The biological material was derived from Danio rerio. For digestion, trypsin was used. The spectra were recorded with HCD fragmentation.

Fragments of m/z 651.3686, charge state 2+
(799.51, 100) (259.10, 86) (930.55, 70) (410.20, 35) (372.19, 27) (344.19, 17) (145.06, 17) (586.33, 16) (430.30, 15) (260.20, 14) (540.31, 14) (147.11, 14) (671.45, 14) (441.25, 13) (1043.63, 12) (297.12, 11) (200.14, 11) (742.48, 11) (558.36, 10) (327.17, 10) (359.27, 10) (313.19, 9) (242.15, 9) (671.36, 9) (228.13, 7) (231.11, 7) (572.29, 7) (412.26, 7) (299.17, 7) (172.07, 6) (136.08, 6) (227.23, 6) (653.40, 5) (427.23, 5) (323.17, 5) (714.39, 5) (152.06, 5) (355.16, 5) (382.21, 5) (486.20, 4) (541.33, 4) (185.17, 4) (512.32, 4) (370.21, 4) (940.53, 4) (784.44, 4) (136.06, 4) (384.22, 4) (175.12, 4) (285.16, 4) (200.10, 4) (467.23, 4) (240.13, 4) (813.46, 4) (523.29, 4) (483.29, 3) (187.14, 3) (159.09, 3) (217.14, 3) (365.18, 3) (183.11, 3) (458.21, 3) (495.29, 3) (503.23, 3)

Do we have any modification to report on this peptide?
Negative.

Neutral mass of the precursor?
It is 1300.723 Da, since (m/z − 1.00728) × 2 gives that value.

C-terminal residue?
K, that is, lysine.

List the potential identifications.
- SGNLMGALQAVLK 99%

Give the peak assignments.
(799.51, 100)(y8) (259.10, 86)(b3) (930.55, 70)(y9) (410.20, 35)(unassigned) (372.19, 27)(b4) (344.19, 17)(a4) (145.06, 17)(b2) (586.33, 16)(unassigned) (430.30, 15)(y4) (260.20, 14)(y2) (540.31, 14)(unassigned) (147.11, 14)(y1) (671.45, 14)(y6) (441.25, 13)(unassigned) (1043.63, 12)(y10) (297.12, 11)(unassigned) (200.14, 11)(int NL-CO) (742.48, 11)(y7) (558.36, 10)(y5) (327.17, 10)(unassigned) (359.27, 10)(y3) (313.19, 9)(int ALQ) (242.15, 9)(int LQ) (671.36, 9)(unassigned) (228.13, 7)(int NL) (231.11, 7)(a3) (572.29, 7)(unassigned) (412.26, 7)(int LQAV) (299.17, 7)(int QAV) (172.07, 6)(int GN) (136.08, 6)(unassigned) (227.23, 6)(unassigned) (653.40, 5)(unassigned) (427.23, 5)(unassigned) (323.17, 5)(unassigned) (714.39, 5)(unassigned) (152.06, 5)(unassigned) (355.16, 5)(b4-NH3) (382.21, 5)(unassigned) (486.20, 4)(b5-NH3) (541.33, 4)(y5-NH3) (185.17, 4)(unassigned) (512.32, 4)(unassigned) (370.21, 4)(int GALQ) (940.53, 4)(unassigned) (784.44, 4)(unassigned) (136.06, 4)(unassigned) (384.22, 4)(int ALQA) (175.12, 4)(unassigned) (285.16, 4)(int GNL) (200.10, 4)(int QA) (467.23, 4)(unassigned) (240.13, 4)(unassigned) (813.46, 4)(unassigned) (523.29, 4)(unassigned) (483.29, 3)(unassigned) (187.14, 3)(unassigned) (159.09, 3)(unassigned) (217.14, 3)(unassigned) (365.18, 3)(unassigned) (183.11, 3)(unassigned) (458.21, 3)(unassigned) (495.29, 3)(unassigned) (503.23, 3)(b5)

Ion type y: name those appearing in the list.
y1, y2, y3, y4, y5, y6, y7, y8, y9 and y10.

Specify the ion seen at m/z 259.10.
The ion b3 accounts for m/z 259.10: the first 3 residues (SGN), charge 1+.

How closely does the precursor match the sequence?
The calculated m/z equals 651.3659; accordingly, the error equals +4.1 ppm.